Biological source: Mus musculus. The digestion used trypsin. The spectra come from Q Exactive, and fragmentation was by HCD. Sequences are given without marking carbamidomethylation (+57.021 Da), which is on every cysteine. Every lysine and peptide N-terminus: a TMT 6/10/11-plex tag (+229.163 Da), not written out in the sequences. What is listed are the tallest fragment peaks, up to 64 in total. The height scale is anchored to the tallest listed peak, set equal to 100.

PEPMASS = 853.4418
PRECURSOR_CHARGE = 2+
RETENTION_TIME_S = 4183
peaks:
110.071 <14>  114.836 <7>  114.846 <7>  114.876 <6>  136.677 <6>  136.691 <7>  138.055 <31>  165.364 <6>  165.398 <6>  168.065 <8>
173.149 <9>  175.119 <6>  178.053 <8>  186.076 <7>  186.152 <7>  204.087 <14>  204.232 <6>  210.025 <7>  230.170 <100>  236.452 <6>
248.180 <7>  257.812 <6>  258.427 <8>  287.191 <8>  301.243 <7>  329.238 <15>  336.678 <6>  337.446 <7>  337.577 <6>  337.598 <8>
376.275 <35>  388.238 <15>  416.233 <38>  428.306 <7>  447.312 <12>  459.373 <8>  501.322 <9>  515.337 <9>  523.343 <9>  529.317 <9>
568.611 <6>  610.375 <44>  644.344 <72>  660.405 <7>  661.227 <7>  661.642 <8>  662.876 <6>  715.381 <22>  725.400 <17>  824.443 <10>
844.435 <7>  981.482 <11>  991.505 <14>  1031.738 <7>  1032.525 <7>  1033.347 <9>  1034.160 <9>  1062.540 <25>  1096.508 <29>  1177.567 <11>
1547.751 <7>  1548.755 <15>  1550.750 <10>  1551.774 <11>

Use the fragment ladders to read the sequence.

The precursor at m/z 853.4418, charge 2+, has a neutral mass of 1704.869 Da.

y ladder, read from the C-terminal end, beginning with water plus a proton (19.018):
y1 376.275: +357.257 = K(+229.16)
y2 523.343: +147.068 = F
y3 610.375: +87.032 = S
y4 725.400: +115.025 = D
y6 991.505: +266.105 = possibly E + H (order not shown)
y7 1062.540: +71.035 = A
y8 1177.567: +115.027 = D
Subtracting the last y ion from MH+: 528.31 = possibly L/I + W, after taking off the terminal +229.16 (order not shown)

In the b series, reading runs from the N-terminus and begins at a proton (1.007):
b1 287.191: +286.184 = G with the terminal +229.16
b2 416.233: +129.042 = E
b3 529.317: +113.084 = L/I
b4 644.344: +115.027 = D
b5 715.381: +71.037 = A
b7 981.482: +266.101 = possibly E + H (order not shown)
b8 1096.508: +115.026 = D
Difference between MH+ less water and the last b ion: 591.36 = residues left unassigned

These steps get as far as GELDA[266.101]DSFK, leaving the gaps open. Each L may be isoleucine.

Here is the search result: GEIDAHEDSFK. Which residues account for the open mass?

266.101 Da is HE, whose residues add up to 266.102.
The peptide's calculated mass is 1704.872 Da.

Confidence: 0.99
Peak identities: {"376.275": "y1", "523.343": "y2", "610.375": "y3", "725.400": "y4", "991.505": "y6", "1062.540": "y7", "1177.567": "y8", "287.191": "b1", "416.233": "b2", "529.317": "b3", "644.344": "b4", "715.381": "b5", "981.482": "b7", "1096.508": "b8", "388.238": "a2", "501.322": "a3", "844.435": "precursor-18^2", "110.071": "imm. H", "230.170": "cleaved tag"}